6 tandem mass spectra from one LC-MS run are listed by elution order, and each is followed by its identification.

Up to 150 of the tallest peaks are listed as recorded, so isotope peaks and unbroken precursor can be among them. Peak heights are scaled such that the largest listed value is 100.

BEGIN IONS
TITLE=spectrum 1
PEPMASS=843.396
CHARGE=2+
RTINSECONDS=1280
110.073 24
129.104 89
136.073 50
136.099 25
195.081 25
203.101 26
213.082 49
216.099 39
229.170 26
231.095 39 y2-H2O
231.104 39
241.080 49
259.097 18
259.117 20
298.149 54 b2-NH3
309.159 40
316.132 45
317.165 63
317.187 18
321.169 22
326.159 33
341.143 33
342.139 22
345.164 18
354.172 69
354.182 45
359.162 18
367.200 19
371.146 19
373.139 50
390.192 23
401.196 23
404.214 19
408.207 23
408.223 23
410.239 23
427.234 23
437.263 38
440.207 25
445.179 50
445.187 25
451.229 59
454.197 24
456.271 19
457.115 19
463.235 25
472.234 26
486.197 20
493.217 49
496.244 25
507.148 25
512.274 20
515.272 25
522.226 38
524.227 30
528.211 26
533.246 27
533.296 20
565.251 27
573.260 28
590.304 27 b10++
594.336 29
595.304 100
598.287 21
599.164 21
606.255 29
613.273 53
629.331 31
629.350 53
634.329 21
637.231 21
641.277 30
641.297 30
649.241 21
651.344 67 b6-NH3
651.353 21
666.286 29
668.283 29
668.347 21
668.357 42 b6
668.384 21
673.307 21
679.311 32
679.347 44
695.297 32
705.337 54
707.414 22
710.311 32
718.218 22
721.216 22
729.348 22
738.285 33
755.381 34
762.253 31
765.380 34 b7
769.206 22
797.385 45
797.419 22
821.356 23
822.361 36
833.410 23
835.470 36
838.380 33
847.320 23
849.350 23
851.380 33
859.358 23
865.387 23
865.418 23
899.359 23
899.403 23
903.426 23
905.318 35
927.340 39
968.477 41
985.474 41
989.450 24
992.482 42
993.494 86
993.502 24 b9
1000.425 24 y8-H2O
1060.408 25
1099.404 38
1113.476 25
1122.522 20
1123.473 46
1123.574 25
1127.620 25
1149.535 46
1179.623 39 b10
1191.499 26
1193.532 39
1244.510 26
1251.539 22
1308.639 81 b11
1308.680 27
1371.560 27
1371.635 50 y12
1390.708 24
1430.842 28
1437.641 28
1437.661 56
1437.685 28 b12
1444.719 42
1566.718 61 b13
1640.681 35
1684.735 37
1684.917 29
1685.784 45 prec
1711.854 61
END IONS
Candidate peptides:
- WKPQGAPVEWEEET (secure, 99%)
Explained intensity: 12%; Bonds covered: 8 of 13; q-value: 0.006

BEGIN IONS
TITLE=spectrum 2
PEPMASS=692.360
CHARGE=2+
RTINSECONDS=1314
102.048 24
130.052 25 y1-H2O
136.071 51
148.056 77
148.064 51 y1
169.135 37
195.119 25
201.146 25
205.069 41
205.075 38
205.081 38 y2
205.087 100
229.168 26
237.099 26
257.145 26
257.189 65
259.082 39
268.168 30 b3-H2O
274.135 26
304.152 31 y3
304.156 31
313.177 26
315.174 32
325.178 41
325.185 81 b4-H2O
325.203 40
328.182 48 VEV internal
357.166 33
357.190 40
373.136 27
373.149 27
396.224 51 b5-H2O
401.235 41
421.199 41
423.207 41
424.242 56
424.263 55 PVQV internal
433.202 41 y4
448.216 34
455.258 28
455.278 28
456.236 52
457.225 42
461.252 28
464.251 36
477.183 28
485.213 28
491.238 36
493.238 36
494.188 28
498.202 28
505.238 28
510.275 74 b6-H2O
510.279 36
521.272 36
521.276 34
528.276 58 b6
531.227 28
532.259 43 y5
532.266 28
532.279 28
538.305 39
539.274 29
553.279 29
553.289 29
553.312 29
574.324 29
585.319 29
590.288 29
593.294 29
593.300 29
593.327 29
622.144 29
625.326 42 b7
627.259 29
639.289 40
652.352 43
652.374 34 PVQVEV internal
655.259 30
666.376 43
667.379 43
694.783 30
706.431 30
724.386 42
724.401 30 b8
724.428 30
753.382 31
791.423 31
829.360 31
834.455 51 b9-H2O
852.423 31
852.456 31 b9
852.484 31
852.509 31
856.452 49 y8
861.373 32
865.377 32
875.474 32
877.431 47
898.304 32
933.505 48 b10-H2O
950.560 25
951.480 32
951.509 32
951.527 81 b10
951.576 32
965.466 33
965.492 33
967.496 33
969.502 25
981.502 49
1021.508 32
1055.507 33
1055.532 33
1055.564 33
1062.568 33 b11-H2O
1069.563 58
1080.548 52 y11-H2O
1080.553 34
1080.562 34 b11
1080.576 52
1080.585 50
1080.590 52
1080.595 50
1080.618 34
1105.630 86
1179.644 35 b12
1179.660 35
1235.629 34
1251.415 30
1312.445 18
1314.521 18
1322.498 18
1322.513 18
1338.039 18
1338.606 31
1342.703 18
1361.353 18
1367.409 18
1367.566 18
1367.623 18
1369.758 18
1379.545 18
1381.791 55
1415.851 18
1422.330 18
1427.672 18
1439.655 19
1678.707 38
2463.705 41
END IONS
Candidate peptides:
- VSVGANPVQVEVGE (secure, 99%)
Explained intensity: 21%; Bonds covered: 8 of 13; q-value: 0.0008

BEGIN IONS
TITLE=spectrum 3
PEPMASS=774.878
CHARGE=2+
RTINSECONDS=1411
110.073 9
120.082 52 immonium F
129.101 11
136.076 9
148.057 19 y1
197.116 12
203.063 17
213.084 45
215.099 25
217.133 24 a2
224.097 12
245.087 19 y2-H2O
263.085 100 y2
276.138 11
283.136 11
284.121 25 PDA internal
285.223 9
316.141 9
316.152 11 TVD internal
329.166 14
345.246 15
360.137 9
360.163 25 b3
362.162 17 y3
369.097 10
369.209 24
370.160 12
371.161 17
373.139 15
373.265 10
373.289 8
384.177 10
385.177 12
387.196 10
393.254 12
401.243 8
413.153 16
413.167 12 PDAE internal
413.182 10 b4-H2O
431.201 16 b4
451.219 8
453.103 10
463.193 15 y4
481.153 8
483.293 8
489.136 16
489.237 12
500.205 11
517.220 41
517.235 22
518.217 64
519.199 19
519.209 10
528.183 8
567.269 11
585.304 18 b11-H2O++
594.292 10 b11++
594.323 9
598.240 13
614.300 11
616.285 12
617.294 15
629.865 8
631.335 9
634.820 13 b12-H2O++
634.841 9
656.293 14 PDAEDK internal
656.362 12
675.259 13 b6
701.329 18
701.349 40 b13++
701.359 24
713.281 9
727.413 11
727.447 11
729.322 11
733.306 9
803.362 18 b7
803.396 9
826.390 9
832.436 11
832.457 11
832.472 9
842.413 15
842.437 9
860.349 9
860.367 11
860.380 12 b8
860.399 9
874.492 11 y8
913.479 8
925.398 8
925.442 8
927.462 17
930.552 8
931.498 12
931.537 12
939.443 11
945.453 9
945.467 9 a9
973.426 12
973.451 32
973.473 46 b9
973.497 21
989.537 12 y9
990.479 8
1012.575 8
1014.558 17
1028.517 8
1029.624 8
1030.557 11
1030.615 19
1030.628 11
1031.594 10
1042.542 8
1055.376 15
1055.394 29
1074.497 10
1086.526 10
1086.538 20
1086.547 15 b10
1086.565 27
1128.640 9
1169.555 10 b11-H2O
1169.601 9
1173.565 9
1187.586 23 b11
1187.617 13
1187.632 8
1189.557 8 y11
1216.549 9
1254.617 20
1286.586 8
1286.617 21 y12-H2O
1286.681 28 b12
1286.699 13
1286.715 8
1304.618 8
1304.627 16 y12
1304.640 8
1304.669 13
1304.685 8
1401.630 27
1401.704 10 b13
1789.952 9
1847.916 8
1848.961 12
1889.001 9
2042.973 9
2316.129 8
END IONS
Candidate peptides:
- FPDAEDKGILTVDE (secure, 99%)
Explained intensity: 31%; Bonds covered: 12 of 13; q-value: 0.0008

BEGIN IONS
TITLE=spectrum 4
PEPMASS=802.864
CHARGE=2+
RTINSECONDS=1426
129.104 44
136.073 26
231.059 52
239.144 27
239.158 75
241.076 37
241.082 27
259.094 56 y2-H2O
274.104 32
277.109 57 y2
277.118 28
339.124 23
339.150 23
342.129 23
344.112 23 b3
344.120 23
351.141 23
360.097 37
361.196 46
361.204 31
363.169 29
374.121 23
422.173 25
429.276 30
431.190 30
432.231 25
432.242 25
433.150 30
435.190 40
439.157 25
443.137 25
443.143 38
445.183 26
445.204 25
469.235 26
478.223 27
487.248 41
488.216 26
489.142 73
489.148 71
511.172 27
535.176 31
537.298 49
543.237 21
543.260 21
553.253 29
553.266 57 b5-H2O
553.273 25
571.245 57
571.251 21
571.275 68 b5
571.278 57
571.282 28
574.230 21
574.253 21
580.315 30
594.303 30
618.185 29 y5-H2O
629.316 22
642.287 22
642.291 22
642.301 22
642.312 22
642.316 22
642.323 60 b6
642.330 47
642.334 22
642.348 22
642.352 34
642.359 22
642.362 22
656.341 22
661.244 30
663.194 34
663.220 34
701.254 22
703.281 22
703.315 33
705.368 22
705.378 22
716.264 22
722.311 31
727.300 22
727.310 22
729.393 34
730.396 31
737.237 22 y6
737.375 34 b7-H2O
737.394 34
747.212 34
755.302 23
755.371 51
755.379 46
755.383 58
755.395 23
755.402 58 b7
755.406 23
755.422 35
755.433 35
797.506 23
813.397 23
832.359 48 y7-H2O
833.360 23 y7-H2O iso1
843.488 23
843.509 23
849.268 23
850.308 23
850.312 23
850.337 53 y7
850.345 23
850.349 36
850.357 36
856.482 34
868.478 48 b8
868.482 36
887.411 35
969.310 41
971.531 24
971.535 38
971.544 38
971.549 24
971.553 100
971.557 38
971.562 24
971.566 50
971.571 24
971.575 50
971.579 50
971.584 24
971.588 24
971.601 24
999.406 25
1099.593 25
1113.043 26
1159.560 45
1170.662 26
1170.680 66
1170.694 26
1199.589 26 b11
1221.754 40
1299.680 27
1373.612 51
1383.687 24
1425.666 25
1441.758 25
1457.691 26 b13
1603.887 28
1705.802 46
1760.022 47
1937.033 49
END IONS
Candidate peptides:
- (ac)-ADDKVAILTDDEEE (probable, 90%)
Explained intensity: 14%; Bonds covered: 8 of 13; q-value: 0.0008
Another precursor seems to contribute: ASFEAQGALANIAVDK (2+, m/z 802.92): 435.190 b4 | 843.509 y8 | 971.562 y10 | 1170.662 y12

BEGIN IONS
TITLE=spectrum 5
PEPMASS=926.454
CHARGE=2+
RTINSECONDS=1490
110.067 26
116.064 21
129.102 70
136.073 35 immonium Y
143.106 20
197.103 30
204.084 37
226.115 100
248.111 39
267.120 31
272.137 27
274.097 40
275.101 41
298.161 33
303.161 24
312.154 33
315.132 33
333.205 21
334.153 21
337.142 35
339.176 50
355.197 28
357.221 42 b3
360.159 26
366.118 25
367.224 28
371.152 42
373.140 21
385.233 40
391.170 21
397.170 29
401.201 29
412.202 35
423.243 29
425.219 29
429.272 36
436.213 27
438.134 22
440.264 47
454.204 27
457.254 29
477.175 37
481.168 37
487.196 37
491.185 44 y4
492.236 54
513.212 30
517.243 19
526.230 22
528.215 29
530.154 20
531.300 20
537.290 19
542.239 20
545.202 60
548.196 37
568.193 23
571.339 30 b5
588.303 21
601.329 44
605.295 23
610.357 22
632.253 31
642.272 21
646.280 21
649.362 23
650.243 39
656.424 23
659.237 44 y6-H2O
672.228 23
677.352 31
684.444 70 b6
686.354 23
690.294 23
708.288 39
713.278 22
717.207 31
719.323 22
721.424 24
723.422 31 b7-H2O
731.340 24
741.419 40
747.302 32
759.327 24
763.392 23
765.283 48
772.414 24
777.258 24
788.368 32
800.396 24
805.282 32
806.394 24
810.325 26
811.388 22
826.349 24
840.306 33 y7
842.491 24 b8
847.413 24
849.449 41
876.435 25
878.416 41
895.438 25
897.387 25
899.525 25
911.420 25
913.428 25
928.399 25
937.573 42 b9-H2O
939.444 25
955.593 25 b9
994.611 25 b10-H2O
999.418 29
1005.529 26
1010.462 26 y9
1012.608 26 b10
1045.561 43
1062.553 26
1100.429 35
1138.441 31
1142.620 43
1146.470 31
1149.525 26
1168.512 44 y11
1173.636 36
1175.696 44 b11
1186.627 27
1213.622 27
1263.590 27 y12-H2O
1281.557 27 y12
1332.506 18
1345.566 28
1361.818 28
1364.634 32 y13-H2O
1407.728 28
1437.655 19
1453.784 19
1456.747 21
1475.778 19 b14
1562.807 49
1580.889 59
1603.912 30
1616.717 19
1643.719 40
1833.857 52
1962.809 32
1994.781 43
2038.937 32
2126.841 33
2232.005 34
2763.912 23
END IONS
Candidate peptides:
- LKDITLGTLGYGENEDN (probable, 90%)
Explained intensity: 15%; Bonds covered: 9 of 16; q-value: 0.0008

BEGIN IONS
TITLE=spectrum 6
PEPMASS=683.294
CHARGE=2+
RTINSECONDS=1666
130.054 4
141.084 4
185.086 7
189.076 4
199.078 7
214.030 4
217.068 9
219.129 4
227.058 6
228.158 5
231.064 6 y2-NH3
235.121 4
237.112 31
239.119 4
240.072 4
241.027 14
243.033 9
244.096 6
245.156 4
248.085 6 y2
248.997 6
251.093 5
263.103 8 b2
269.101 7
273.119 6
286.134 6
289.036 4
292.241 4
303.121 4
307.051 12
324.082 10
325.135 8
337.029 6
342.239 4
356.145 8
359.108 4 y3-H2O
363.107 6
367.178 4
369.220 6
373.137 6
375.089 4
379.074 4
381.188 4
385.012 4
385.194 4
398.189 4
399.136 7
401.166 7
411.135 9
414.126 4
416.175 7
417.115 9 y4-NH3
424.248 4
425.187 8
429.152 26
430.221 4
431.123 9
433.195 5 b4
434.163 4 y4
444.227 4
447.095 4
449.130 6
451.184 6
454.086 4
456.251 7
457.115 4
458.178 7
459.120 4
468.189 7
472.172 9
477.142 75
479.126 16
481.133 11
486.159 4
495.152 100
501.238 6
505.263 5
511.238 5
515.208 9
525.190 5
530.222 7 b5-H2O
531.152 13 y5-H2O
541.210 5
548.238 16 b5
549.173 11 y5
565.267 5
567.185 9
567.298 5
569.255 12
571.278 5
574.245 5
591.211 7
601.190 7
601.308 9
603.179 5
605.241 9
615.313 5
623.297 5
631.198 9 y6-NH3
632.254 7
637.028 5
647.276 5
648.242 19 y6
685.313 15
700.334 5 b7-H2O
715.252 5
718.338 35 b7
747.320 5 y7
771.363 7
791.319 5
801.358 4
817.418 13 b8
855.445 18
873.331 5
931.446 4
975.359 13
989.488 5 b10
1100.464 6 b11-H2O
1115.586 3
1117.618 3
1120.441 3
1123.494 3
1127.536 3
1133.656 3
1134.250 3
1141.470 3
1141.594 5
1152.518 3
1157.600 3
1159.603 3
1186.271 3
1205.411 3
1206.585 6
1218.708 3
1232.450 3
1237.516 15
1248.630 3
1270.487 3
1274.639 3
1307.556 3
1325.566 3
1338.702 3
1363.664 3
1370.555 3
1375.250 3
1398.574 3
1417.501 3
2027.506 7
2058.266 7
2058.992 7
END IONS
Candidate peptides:
- FDLGDAVVDGEND (secure, 99%)
Explained intensity: 16%; Bonds covered: 9 of 12; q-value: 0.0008

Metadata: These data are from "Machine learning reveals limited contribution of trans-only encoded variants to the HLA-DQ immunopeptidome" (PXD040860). Biological source: Homo sapiens. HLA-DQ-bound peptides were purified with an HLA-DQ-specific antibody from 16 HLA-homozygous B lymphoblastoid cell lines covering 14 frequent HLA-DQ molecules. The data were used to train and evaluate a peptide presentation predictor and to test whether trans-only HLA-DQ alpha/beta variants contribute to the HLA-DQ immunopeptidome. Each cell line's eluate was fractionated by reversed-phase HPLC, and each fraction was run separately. Recorded for this sample: run type: fraction series; strain: IHW09031; material: HLA-homozygous B lymphoblastoid cells; medium: RPMI with 15% fetal bovine serum and sodium pyruvate; extract: HLA-DQ-bound peptides (SPVL3 antibody affinity eluate); fraction: RP-HPLC fraction 21. Measurement was carried out with no protease digestion. Instrument: TripleTOF 5600.